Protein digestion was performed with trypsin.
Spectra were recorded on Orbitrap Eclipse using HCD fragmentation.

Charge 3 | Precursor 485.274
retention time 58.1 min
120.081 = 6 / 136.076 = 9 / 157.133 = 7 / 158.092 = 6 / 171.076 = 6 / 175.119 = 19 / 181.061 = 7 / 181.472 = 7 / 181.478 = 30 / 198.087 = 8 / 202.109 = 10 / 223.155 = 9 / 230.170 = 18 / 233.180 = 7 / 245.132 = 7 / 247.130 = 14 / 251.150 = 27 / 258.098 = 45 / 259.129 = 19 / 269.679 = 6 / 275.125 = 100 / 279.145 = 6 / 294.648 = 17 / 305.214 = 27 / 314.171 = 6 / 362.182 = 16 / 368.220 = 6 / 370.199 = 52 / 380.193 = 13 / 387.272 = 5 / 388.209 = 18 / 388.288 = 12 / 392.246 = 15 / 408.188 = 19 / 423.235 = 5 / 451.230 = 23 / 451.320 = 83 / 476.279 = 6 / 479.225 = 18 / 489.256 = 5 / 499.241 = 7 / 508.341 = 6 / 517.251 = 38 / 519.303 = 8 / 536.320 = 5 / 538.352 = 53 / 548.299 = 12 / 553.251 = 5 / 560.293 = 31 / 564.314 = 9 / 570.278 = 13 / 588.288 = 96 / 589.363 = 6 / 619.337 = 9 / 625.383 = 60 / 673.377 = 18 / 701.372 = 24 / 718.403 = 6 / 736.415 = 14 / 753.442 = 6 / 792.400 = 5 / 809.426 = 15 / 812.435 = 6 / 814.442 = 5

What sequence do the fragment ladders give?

The precursor appears at m/z 485.274 with charge 3+; its neutral mass is 1452.800 Da.

Stepping through the y ions from the C-terminus, beginning from water plus a proton (19.018):
y1 451.320: +432.302 = K(+304.21)
y2 538.352: +87.032 = S
y3 625.383: +87.031 = S
y4 753.442: +128.059 = Q
From the final y ion to the whole peptide (MH+): 700.37 = a gap that this step does not resolve

Reading from the N-terminal end, the b series starts at a proton (1.007):
b2 275.125: +274.118 = a gap consistent with H + H
b3 388.209: +113.084 = L/I
b4 517.251: +129.042 = E
b5 588.288: +71.037 = A
b6 701.372: +113.084 = L/I

Result: {274.118}LEALQSSK(+304.21), incomplete where a mass is shown. Each L may be isoleucine.

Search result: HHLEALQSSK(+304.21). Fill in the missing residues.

The gap of 274.118 is HH, calculated 274.118.
Its calculated mass is 1452.801 Da, and the precursor gives 1452.800.

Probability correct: 99%
What each peak is:
b2 275.125
b5 588.288
y1 451.320
y3 625.383
y2 538.352
b3-H2O 370.199
b4 517.251
a5 560.293
int HL 251.150
whole tag 305.214
b6 701.372
int HLEA 451.230
b4++ 259.129
a6 673.377
b3 388.209
b5++ 294.648
int HLE-H2O 362.182
y4-NH3 736.415
a2 247.130
int HLE 380.193
b5-H2O 570.278
int HL-CO 223.155
b4-H2O 499.241
int LEA 314.171
y4-H2O++ 368.220
y2++ 269.679
y4 753.442
a4 489.256